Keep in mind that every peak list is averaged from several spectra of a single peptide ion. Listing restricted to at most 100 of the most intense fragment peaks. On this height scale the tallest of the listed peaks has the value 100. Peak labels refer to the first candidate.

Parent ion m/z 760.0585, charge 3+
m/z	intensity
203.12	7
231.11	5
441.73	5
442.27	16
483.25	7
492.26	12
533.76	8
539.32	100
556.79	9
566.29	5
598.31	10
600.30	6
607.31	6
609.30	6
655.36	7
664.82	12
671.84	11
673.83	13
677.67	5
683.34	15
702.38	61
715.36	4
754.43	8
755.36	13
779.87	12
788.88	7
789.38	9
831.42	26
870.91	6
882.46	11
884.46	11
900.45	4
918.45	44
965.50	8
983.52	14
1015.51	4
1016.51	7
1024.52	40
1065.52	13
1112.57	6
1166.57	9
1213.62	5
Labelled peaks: 203.12 [a2] | 231.11 [b2] | 442.27 [y4] | 492.26 [b9(2+)] | 539.32 [y5] | 556.79 [b10(2+)] | 598.31 [b11-H2O(2+)] | 607.31 [b11(2+)] | 671.84 [b12-H2O(2+)] | 683.34 [y18(3+)] | 702.38 [y6] | 715.36 [b13-H2O(2+)] | 779.87 [b14-H2O(2+)] | 788.88 [b14(2+)] | 789.38 [b14(2+) 13C] | 831.42 [y7] | 884.46 [b8] | 900.45 [y8-H2O] | 918.45 [y8] | 983.52 [b9] | 1024.52 [y18(2+)] | 1065.52 [y9] | 1112.57 [b10] | 1166.57 [y10] | 1213.62 [b11]
Possible peptides:
1) MVPTKPMVVETFSQ(+0.98)YPPLGR (prob. 0.99)
Modifications: deamidation on Q14
Chemical formula: C104H164N24O29S2
Calculated mass: 2277.1537 Da
Bond coverage: 10 of 19
Protein match: Elongation factor 1-alpha (EF1A, Q41803)
Protein's organism: Zea mays
Order taken from the database: M1-V2, P3-V8, P17-R20

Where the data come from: Sampled organism(s): Zea mays. Peptide fragmentation: CID.